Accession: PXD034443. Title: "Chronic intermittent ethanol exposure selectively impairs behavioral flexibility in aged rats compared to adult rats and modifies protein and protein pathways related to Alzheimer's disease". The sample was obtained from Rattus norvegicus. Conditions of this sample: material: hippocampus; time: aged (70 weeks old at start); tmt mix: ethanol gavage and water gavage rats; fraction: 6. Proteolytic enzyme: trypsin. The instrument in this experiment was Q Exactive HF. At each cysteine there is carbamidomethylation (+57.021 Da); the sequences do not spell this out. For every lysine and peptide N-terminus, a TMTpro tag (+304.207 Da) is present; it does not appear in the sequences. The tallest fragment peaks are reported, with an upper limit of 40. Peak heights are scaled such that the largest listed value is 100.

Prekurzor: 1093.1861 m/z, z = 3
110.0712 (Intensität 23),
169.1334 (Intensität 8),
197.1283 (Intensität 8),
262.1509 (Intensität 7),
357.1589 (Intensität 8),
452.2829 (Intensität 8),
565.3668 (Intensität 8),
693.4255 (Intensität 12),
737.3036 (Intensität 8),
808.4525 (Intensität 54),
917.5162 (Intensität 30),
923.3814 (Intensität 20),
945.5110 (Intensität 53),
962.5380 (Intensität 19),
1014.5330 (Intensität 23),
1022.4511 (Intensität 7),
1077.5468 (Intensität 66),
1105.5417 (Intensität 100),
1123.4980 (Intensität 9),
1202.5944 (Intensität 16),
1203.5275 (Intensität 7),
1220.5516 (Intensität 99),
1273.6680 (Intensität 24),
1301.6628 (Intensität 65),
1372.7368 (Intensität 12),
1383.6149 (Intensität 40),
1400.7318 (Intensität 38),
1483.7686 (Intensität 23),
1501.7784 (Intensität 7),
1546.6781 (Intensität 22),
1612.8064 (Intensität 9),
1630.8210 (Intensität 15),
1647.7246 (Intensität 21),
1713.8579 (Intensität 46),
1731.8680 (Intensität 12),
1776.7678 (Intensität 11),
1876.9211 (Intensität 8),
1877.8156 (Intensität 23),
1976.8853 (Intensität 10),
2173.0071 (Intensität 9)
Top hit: FLQDHCPVVTETYYPTVWCWESR
Posterior probability: 0.99
Mods: only the fixed ones; Chemical formula: C144[13C]7H214N34[15N]2O42S2; Error: +1.0 ppm; Intensity explained: 96%; Backbone bonds with an ion: 19 of 22; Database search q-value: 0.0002; Neutral mass: 3276.536 Da; Order not shown by the fragments: C19-E21, S22-R23
Fragment ions:
110.0712 → imm(H)
169.1334 → internal PV-CO
197.1283 → internal PV
262.1509 → y(2)+
357.1589 → internal CPV
452.2829 → b(1)+
565.3668 → b(2)+
693.4255 → b(3)+
737.3036 → y(5)+
808.4525 → b(4)+
917.5162 → a(5)+
923.3814 → y(6)+
945.5110 → b(5)+
1022.4511 → y(7)+
1077.5468 → a(6)+
1105.5417 → b(6)+
1123.4980 → y(8)+
1202.5944 → b(7)+
1203.5275 → y(9)-NH3+
1220.5516 → y(9)+
1273.6680 → a(8)+
1301.6628 → b(8)+
1372.7368 → a(9)+
1383.6149 → y(10)+
1400.7318 → b(9)+
1483.7686 → b(10)-H2O+
1501.7784 → b(10)+
1546.6781 → y(11)+
1612.8064 → b(11)-H2O+
1630.8210 → b(11)+
1647.7246 → y(12)+
1713.8579 → b(12)-H2O+
1731.8680 → b(12)+
1776.7678 → y(13)+
1876.9211 → b(13)-H2O+
1877.8156 → y(14)+
1976.8853 → y(15)+
2173.0071 → y(17)+